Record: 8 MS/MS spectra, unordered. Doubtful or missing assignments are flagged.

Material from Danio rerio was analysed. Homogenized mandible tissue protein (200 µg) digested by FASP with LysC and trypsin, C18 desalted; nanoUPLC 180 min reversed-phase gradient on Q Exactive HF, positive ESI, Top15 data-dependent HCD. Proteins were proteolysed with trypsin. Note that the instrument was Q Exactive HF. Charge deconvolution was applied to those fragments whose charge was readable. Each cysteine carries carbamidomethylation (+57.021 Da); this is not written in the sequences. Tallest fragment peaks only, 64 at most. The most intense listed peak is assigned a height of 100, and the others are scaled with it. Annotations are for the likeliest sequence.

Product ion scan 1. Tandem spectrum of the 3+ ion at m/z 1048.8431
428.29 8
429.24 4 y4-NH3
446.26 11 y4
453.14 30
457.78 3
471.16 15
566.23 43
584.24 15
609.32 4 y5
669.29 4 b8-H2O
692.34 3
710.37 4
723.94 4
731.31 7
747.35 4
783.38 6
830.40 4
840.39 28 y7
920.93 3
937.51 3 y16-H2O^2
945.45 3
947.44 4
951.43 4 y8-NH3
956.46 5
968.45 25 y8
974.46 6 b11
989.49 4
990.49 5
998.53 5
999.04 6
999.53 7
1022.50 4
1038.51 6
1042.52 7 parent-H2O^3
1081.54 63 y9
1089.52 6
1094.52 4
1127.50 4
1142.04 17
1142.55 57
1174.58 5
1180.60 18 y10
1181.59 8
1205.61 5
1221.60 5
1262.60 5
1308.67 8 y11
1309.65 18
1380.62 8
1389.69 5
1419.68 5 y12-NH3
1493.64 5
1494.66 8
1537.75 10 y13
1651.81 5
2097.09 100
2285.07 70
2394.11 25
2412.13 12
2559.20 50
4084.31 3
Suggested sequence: AAPSDSSASTVDYQLLTQQVIQCAYDIAK selected as M+1, probability 0.45; else AAPSDSSASTVDYQ[+0.9840]LLTQQVIQCAYDIAK, probability 0.35; else AAPSDSSASTVDYQLLTQQ[+0.9840]VIQCAYDIAK, probability 0.05
The extra dalton could be deamidation or an isotope peak.

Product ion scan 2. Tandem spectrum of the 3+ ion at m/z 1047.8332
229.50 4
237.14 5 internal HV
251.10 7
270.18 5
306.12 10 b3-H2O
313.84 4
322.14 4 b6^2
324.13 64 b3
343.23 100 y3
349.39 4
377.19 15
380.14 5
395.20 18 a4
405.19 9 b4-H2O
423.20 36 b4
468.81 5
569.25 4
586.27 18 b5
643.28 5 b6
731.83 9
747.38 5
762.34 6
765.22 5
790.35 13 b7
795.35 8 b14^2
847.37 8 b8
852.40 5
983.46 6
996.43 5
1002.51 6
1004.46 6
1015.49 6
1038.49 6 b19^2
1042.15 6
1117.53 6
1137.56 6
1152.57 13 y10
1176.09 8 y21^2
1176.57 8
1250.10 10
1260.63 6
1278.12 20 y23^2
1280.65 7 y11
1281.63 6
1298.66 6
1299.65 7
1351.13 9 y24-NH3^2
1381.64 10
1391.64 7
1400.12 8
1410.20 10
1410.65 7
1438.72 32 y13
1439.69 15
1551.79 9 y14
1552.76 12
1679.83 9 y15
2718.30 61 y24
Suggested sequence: EGHVYGFGLSNYHQLGTQSTNTCFVPVK selected as M+1, probability 0.45; else EGHVYGFGLSN[+0.9840]YHQLGTQSTNTCFVPVK, probability 0.40
The extra dalton could be deamidation or an isotope peak.

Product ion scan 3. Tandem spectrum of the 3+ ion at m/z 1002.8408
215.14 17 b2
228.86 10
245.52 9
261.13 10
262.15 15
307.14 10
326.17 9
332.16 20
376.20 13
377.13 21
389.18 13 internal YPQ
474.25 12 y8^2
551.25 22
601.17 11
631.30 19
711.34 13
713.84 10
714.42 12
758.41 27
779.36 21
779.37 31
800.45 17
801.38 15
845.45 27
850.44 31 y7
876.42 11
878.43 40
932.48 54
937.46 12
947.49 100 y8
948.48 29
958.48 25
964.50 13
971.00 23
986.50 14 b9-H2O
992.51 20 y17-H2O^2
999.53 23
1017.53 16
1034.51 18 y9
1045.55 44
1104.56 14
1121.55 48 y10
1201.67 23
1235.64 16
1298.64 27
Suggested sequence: TLSYPQTNVFIICFSISSPPSYENIK selected as M+1, probability 0.60

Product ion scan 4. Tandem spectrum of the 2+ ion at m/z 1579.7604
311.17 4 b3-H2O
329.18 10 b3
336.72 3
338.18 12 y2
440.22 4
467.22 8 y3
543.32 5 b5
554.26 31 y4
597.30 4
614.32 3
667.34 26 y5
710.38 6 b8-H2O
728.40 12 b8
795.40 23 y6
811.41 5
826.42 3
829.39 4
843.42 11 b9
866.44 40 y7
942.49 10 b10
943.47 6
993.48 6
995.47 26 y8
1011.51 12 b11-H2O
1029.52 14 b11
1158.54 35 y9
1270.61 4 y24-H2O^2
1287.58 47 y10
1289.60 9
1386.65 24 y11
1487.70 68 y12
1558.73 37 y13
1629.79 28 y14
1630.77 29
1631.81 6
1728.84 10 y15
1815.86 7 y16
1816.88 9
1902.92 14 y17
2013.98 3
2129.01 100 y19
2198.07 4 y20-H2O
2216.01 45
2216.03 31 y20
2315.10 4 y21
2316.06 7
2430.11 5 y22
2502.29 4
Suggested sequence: LSQLTGGADVSPESSVAATVEYEAQLSEYR selected as M+1, probability 0.99

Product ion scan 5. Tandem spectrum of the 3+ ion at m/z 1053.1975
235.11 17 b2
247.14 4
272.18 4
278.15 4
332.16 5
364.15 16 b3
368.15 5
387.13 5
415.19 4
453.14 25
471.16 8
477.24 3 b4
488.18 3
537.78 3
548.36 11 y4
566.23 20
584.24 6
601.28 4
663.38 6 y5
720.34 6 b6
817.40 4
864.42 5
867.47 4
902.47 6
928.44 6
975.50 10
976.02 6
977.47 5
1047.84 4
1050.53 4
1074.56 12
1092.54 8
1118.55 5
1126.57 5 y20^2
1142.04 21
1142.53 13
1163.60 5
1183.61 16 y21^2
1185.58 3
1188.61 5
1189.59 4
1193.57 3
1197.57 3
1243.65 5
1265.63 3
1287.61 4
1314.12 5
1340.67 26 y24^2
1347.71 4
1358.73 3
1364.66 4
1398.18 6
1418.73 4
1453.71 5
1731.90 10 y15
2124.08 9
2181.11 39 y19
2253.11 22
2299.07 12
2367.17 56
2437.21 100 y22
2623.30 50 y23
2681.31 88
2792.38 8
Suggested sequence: AYELGWANACAFAGCRPTLVAVDDILFR selected as M+1, probability 0.90

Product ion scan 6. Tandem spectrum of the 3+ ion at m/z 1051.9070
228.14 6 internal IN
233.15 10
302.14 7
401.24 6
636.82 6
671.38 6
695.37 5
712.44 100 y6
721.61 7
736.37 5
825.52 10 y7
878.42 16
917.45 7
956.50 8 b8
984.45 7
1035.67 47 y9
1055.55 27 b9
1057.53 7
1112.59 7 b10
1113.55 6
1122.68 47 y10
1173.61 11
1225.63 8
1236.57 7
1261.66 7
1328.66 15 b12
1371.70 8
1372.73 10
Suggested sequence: LHFSPINFVGTDPDLYTLSPIIPLQNLK selected as M+1, probability 0.90

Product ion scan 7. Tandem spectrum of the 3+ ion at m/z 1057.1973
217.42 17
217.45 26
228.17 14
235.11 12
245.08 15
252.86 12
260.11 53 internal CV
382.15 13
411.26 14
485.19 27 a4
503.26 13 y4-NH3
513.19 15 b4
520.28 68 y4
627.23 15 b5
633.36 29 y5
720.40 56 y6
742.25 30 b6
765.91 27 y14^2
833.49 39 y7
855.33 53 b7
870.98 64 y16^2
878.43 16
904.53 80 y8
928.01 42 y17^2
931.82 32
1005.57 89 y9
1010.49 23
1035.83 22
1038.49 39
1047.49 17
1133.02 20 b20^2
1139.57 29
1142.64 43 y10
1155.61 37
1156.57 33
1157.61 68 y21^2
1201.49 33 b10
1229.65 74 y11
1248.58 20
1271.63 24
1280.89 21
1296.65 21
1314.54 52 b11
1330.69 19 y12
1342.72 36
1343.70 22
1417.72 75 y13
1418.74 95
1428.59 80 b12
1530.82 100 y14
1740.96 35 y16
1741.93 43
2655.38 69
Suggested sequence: SCQHNDISCVLNPILSTSHTAISLPTFR selected as M+1, probability 0.99

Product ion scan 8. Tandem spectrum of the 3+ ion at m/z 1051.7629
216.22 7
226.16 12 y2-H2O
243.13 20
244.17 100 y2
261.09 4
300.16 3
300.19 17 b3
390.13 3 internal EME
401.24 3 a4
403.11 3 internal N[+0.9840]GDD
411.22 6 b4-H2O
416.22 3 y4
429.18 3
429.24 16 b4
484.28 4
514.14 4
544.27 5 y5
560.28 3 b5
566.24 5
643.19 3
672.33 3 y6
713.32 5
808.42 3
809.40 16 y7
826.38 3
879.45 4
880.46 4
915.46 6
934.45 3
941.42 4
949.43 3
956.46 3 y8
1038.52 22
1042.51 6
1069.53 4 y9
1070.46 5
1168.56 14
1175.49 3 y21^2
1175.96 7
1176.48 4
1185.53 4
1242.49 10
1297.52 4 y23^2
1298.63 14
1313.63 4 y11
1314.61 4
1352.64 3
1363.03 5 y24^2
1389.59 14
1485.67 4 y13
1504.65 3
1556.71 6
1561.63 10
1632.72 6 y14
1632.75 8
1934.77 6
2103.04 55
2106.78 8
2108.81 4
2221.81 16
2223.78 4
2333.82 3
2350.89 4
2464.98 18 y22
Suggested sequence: SVIEMEN[+0.9840]GDDEEGDFGDEDLFHQQGDPK, probability 0.85